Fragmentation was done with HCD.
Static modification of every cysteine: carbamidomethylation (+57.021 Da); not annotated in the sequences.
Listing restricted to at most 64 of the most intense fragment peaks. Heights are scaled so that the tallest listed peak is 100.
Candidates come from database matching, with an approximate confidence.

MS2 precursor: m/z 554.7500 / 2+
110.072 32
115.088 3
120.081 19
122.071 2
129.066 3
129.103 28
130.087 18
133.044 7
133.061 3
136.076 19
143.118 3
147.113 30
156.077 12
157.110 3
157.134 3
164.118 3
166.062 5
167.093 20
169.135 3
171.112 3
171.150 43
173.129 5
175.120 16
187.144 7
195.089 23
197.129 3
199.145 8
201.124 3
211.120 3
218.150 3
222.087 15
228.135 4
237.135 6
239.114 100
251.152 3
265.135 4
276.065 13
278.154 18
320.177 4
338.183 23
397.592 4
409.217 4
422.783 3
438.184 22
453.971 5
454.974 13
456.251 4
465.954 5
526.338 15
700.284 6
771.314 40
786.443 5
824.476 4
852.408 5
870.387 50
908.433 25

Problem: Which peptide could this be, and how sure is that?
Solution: THVAFDCMK, 99%

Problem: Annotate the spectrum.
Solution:
239.11 b2
870.39 y7
771.31 y6
110.07 imm H
147.11 y1
129.10 y1-18
338.18 b3
438.18 y3
120.08 imm F
278.15 y2
130.09 y1-17
276.07 DC internal
133.04 imm C(cam)
700.28 y5
237.14 HV internal
409.22 b4
171.11 VA internal
211.12 a2
143.12 VA-28 internal

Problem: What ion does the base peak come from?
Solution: The signal at m/z 239.114 corresponds to b2, namely the first 2 residues (TH), charge 1+.